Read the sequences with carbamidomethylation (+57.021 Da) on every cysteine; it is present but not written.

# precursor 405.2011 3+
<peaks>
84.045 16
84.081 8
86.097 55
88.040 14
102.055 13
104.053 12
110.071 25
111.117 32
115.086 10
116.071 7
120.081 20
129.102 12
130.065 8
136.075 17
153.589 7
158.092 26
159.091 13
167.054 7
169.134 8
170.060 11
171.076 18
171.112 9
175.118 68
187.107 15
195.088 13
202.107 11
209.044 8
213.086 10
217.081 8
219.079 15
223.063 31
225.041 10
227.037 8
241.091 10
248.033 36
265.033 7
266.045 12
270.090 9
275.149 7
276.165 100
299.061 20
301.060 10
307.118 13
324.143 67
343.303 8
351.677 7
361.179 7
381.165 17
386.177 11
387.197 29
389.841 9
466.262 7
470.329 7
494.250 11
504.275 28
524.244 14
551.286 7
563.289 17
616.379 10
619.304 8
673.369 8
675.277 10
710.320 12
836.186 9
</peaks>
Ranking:
1) WHGLTDVETR - 99%
Modified residues: none
Formula: C53H80N16O17
Calculated monoisotopic mass: 1212.5887 Da
Precursor mass error: -6.0 ppm
Bond coverage: 7 of 9
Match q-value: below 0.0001
Taxon: Nitrospira moscoviensis
Observed mass: 1212.581 Da
Matched peaks:
175.118 → y1
276.165 → y2
504.275 → y4
619.304 → y5
324.143 → b2
381.165 → b3
494.250 → b4
710.320 → b6
158.092 → y1-NH3
387.197 → y3-H2O
351.677 → y6-H2O++
171.112 → internal GL
195.088 → internal HG
217.081 → internal TD
84.045 → immonium E-H2O
86.097 → immonium L/I
88.040 → immonium D
102.055 → immonium E
110.071 → immonium H
159.091 → immonium W

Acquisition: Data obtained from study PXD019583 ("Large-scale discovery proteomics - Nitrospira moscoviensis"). Source species: Nitrospira moscoviensis. Sample details: run type: fraction series; strain: M-1; genome: NZ_CP011801.1; material: cells; medium: NOB mineral salts medium with nitrite; setting: membrane bioreactor, steady state; extract: soluble protein fraction, high pH reversed-phase fractionated; fraction: high pH fraction 8. Digestion of the proteins employed trypsin. The instrument in this experiment was Q Exactive.